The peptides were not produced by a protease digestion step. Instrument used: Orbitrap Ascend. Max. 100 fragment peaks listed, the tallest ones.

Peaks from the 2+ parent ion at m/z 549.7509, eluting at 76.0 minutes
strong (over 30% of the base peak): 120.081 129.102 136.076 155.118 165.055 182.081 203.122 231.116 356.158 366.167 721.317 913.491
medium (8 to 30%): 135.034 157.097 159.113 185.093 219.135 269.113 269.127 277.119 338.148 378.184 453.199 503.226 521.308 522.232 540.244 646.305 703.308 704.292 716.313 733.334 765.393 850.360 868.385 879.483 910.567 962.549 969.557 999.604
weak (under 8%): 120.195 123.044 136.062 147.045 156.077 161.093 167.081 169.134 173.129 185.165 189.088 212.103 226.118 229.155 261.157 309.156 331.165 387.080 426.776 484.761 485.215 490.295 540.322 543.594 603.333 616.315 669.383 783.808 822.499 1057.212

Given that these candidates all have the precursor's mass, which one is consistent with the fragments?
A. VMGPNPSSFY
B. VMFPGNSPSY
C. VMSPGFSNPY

Choice B, VMFPGNSPSY. Matched fragment ions of the b and y series: 3 for A, 10 for B and 3 for C.

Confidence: confident
Labelled peaks: [(120.081, "Imm-F"), (136.076, "Imm-Y"), (157.097, "internal SP-CO"), (167.081, "internal SP-H2O"), (182.081, "y1"), (185.093, "internal SP"), (203.122, "a2"), (231.116, "b2"), (269.113, "y2"), (269.127, "internal PGN"), (356.158, "internal PGNS"), (366.167, "y3"), (378.184, "b3"), (453.199, "y4"), (540.244, "internal PGNSPS"), (646.305, "b6"), (703.308, "y7-H2O"), (704.292, "y7-NH3"), (716.313, "b7-NH3"), (721.317, "y7"), (733.334, "b7"), (868.385, "y8")]